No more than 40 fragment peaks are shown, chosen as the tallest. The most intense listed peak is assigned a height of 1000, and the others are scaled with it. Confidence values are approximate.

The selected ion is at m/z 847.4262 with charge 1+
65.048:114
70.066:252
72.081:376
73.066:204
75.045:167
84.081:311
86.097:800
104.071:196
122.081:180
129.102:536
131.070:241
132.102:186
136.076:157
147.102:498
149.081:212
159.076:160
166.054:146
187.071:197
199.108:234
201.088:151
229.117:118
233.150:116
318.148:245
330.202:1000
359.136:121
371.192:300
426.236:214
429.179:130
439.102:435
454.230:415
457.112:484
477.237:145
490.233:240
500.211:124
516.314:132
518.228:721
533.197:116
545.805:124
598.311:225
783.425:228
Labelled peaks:
- 132.102: y1
- 233.150: y2
- 330.202: y3
- 477.237: y4
- 201.088: b2
- 371.192: b4
- 518.228: b5
- 454.230: b5-CH4SO
- 490.233: a5
- 783.425: parent-CH4SO
- 318.148: internal LGM(ox)
- 70.066: imm. P
- 86.097: imm. L/I
Possible sequences:
  AELGM(ox)PTL | confident
Formula: C36H62N8O13S
Calculated mass: 846.4157 Da
Precursor mass error: +3.8 ppm
Intensity explained: 44%
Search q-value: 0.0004
Protein: Protein Jade-3 (JADE3, Q92613)
Neutral mass: 846.419 Da

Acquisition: Sample source (organism): Homo sapiens. Sample conditions: strain: HMy2.C1R transfected with HLA-B*40:02; material: B lymphoblastoid cells; extract: HLA class I-bound peptides (W6/32 immunoaffinity, acid elution). These are peptides measured without any protease digest. Acquisition: HCD on Q Exactive.